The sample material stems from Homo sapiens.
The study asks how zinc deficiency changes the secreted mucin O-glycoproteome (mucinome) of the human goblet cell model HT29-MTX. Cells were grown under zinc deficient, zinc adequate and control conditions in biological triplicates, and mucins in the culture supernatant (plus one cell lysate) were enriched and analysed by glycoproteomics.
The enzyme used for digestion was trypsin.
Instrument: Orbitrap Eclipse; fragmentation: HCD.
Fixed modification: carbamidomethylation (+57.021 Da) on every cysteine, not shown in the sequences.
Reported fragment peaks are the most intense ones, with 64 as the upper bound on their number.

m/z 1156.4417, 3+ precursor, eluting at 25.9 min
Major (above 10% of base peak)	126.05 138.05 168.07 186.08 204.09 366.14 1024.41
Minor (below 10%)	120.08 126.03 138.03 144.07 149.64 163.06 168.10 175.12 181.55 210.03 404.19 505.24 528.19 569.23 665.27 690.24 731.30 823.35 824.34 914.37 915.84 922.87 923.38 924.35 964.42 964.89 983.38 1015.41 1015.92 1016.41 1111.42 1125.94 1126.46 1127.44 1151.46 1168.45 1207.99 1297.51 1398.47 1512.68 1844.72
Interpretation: FAN[Glycan:HexNAc4Hex5]NTEGQCGTCTNDR (prob. 90%)
Chemical formula: C132H211N29O75S2
Protein: Mucin-5AC (MUC5AC, P98088)
Position in protein: 5055-5070
Observed mass: 3466.303 Da
Fragment assignments:
mz,ion
175.12,y1
404.19,y3
505.24,y4
665.27,y5
823.35,y7
983.38,y8
1111.42,y9
1168.45,y10
1297.51,y11
138.05,ox HexNAc fragment
144.07,ox HexNAc fragment
168.07,ox HexNAc-2H2O
186.08,ox HexNAc-H2O
204.09,ox HexNAc
366.14,ox HexHexNAc
528.19,ox Hex2HexNAc
922.87,Y0^2
1024.41,Y1^2
1125.94,Y2^2
1844.72,Y0
120.08,F immonium